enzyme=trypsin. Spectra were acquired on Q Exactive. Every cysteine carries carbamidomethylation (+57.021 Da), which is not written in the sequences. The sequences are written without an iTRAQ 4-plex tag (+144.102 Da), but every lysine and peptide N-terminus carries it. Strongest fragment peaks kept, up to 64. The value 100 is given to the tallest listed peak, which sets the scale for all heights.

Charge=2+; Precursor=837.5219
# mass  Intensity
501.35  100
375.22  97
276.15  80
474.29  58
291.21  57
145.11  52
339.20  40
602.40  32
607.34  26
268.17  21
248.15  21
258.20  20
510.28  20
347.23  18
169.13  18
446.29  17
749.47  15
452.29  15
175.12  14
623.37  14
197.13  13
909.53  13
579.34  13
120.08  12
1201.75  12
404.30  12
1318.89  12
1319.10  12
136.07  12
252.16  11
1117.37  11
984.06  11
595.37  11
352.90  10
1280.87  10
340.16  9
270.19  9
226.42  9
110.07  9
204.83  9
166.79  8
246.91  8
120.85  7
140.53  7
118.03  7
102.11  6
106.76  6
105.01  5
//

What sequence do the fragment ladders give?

Precursor m/z = 837.5219, charge = 2+, neutral mass = 1673.029 Da.

Starting from water plus a proton (19.018), the y series reads from the C-terminus:
y1 291.21: +272.19 = K(+144.10)
y2 404.30: +113.09 = L/I
y3 501.35: +97.05 = P
y4 602.40: +101.05 = T
y5 749.47: +147.07 = F
The gap from the last y ion to the whole peptide (MH+) is 924.57, which corresponds to a gap that this step does not resolve

Start at 1.007 (a proton) and follow the b series from the N-terminus:
b1 276.15: +275.14 = M with the terminal +144.10
b2 375.22: +99.07 = V
b3 474.29: +99.07 = V

Between the cleavages of b 474.29 and y 749.47, by the precursor mass: 451.28 = a gap that this step does not resolve

Together the steps give MVV{451.28}FTPLK, with each open stretch written as its mass. Read L as L or I.

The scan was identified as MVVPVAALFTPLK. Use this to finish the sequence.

PVAAL weighs 451.279, for the gap of 451.28.
Calculated mass 1673.019 Da; observed 1673.029 Da.

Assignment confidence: fairly high
Explained peaks:
  501.35 y3
  375.22 b2
  276.15 b1
  474.29 b3
  291.21 y1
  145.11 cleaved tag
  339.20 int PVAA
  602.40 y4
  268.17 int PVA
  248.15 a1
  347.23 a2
  169.13 int VP-CO
  446.29 a3
  749.47 y5
  452.29 int PVAAL
  197.13 int VP
  120.08 Imm-F
  404.30 y2